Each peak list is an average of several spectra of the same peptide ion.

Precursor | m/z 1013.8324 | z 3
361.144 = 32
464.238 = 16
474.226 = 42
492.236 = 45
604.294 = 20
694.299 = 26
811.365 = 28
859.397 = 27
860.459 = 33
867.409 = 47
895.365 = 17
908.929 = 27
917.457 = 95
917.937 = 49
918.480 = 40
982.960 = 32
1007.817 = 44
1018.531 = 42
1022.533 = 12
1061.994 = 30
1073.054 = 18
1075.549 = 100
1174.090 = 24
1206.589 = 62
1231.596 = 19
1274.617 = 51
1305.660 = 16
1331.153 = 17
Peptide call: GGYTISDNSTGN(deam)KPDLIVMGTGSELEIAAK [65%] / GGYTISDNSTGN(deam)KPDIIVMGTGSELEIAAK [25%]
Peak assignments under the best match:
361.14  b4-H2O
474.23  b5-H2O
492.24  b5
694.30  b7
811.37  b16(2+)
859.40  b17-NH3(2+)
860.46  y8
895.37  b9
908.93  b18-NH3(2+)
917.46  b18(2+)
982.96  b19(2+)
1007.82  parent-H2O(3+)
1018.53  y10
1022.53  y20(2+)
1061.99  b21(2+)
1073.05  y21(2+)
1075.55  y11
1206.59  y12
1274.62  y25(2+)
1305.66  y13
1331.15  y26(2+)

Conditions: Species sampled: Zea mays. Method used for fragmentation: CID.